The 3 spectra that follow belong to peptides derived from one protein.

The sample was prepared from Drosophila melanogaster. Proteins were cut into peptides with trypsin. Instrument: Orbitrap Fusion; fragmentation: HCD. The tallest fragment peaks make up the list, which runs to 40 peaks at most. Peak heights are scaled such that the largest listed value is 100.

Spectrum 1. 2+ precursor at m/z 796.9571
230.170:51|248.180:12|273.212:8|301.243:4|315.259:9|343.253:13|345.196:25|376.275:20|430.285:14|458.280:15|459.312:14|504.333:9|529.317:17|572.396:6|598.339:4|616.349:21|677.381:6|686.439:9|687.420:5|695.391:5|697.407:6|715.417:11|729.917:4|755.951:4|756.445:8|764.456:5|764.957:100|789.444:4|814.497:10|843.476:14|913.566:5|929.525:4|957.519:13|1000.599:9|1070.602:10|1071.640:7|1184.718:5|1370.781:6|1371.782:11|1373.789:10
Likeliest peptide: (tmt)-DLASVQNLM(ox)K(tmt) (prob. 99%)
Peak identities:
230.170:51 whole tag|248.180:12 unassigned|273.212:8 unassigned|301.243:4 unassigned|315.259:9 unassigned|343.253:13 unassigned|345.196:25 b1|376.275:20 y1|430.285:14 a2|458.280:15 b2|459.312:14 y2-64|504.333:9 unassigned|529.317:17 b3|572.396:6 y3-64|598.339:4 b4-18|616.349:21 b4|677.381:6 unassigned|686.439:9 y4-64|687.420:5 a5|695.391:5 unassigned|697.407:6 b5-18|715.417:11 b5|729.917:4 unassigned|755.951:4 unassigned|756.445:8 unassigned|764.456:5 unassigned|764.957:100 p-64^2|789.444:4 unassigned|814.497:10 y5-64|843.476:14 b6|913.566:5 y6-64|929.525:4 a7|957.519:13 b7|1000.599:9 y7-64|1070.602:10 b8|1071.640:7 y8-64|1184.718:5 y9-64|1370.781:6 unassigned|1371.782:11 unassigned|1373.789:10 unassigned

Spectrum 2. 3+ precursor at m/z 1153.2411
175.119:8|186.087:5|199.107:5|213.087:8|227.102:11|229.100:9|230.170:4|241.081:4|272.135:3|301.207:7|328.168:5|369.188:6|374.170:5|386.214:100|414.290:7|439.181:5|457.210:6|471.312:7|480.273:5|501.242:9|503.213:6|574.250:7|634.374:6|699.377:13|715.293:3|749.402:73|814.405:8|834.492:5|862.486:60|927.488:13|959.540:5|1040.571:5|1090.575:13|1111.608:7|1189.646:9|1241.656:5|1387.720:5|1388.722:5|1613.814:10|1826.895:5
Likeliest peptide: (tmt)-ALGYDLPMVEEGQPDPEFEAILDVVDPNR (prob. 99%)
Peak identities:
175.119:8 y1|186.087:5 GQ internal|199.107:5 PE-28 internal|213.087:8 PD internal|227.102:11 PE internal|229.100:9 PM internal|230.170:4 whole tag|241.081:4 unassigned|272.135:3 y2-17|301.207:7 b1|328.168:5 PMV internal|369.188:6 y3-17|374.170:5 PEF internal|386.214:100 y3|414.290:7 b2|439.181:5 PDPE internal|457.210:6 DLPM internal|471.312:7 b3|480.273:5 unassigned|501.242:9 y4|503.213:6 PEFE internal|574.250:7 PEFEA internal|634.374:6 b4|699.377:13 y6|715.293:3 PDPEFE internal|749.402:73 b5|814.405:8 y7|834.492:5 a6|862.486:60 b6|927.488:13 y8|959.540:5 b7|1040.571:5 y9|1090.575:13 b8|1111.608:7 y10|1189.646:9 b9|1241.656:5 unassigned|1387.720:5 y12|1388.722:5 y12 isotope|1613.814:10 y14|1826.895:5 b15-18

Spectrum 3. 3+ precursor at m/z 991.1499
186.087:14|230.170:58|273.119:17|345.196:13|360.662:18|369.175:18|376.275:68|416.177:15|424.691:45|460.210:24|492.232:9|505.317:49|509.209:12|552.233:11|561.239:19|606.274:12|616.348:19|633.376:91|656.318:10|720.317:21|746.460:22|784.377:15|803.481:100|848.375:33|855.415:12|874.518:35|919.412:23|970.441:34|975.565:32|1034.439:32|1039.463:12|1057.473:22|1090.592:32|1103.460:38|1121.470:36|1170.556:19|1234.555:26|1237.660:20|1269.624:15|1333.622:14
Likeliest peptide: (tmt)-DM(ox)NNQADSLVESGQFDTAGIQEK(tmt) (prob. 99%)
Peak identities:
186.087:14 GQ internal|230.170:58 whole tag|273.119:17 SGQ internal|345.196:13 b1|360.662:18 unassigned|369.175:18 unassigned|376.275:68 y1|416.177:15 unassigned|424.691:45 unassigned|460.210:24 unassigned|492.232:9 b2|505.317:49 y2|509.209:12 unassigned|552.233:11 unassigned|561.239:19 unassigned|606.274:12 b3|616.348:19 y3-17|633.376:91 y3|656.318:10 b4-64|720.317:21 b4|746.460:22 y4|784.377:15 b5-64|803.481:100 y5|848.375:33 b5|855.415:12 b6-64|874.518:35 y6|919.412:23 b6|970.441:34 b7-64|975.565:32 y7|1034.439:32 b7|1039.463:12 unassigned|1057.473:22 b8-64|1090.592:32 y8|1103.460:38 b8-18|1121.470:36 b8|1170.556:19 b9-64|1234.555:26 b9|1237.660:20 y9|1269.624:15 b10-64|1333.622:14 b10

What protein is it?
Spectrin alpha chain (alpha-Spec, P13395).